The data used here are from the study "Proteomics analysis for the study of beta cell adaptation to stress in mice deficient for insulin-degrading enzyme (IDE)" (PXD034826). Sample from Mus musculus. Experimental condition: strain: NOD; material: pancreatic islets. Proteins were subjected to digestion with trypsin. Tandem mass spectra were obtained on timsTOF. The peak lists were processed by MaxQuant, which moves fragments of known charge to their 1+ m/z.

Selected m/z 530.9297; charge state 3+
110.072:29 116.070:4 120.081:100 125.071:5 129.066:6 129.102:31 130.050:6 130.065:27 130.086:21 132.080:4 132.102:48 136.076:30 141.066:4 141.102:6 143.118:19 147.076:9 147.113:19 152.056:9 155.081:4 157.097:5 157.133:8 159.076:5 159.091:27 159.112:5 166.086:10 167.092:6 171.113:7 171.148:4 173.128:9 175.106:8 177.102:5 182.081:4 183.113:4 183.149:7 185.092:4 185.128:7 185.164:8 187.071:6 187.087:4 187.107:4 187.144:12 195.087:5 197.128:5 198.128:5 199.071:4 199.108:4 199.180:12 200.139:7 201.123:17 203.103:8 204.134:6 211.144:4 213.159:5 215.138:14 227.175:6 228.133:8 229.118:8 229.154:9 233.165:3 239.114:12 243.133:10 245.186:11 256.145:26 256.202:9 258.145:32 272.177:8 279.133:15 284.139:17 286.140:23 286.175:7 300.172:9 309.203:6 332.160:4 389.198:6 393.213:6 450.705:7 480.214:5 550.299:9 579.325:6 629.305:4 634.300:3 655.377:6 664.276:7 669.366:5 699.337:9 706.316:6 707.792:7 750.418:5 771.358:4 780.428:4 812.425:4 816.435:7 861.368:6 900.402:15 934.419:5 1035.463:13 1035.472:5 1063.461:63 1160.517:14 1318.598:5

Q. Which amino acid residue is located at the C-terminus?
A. Leucine or isoleucine, written L/I.

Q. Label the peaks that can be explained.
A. 132.102 is y1; 245.186 is y2; 203.103 is b2; 634.300 is b5; 771.358 is b6; 900.402 is b7; 450.705 is b7^2; 1063.461 is b8; 1160.517 is b9; 227.175 is y2-H2O; 185.092 is b2-H2O; 332.160 is b3-H2O; 175.106 is a2; 1035.472 is a8; 110.072 is imm. H; 120.081 is imm. F; 136.076 is imm. Y; 159.091 is imm. W

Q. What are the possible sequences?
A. TTFFHHEYPWIL [99%]

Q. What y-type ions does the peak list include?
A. y1 and y2.